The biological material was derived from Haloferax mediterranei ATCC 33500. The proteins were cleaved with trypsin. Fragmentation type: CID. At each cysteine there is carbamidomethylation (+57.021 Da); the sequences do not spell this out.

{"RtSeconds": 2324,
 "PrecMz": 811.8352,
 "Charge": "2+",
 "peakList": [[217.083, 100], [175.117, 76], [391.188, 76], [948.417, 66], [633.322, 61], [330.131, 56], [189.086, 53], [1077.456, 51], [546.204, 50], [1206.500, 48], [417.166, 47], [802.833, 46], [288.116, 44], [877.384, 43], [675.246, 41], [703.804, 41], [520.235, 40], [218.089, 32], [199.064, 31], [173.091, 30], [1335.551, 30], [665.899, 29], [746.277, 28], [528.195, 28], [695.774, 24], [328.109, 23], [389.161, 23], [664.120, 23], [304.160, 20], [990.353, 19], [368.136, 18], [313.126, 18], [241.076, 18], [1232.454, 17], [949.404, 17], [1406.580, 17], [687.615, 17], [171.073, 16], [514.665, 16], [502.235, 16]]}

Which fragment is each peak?
y1 = 175.12; a2 = 189.09; b2 = 217.08; b3 = 288.12; y2 = 304.16; EAE internal = 330.13; y3 = 391.19; b4 = 417.17; y4-H2O = 502.24; y4 = 520.24; b5-H2O = 528.20; b5 = 546.20; y5 = 633.32; b6 = 675.25; y12++ = 703.80; b7 = 746.28; precursor-H2O++ = 802.83; y7 = 877.38; y8 = 948.42; b9 = 990.35; y9 = 1077.46; y10 = 1206.50; b11 = 1232.45; y11 = 1335.55; y12 = 1406.58

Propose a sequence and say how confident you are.
SEAEEEADELESER [99%]

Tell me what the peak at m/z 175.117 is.
It is y1 at m/z 175.117: the last residue (R), charge 1+.

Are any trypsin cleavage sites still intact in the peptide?
No missed cleavages.

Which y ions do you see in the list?
y1, y2, y3, y4, y5, y7, y8, y9, y10, y11 and y12.

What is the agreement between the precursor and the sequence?
The m/z should be 811.8368 in theory, so the error is -2.0 ppm.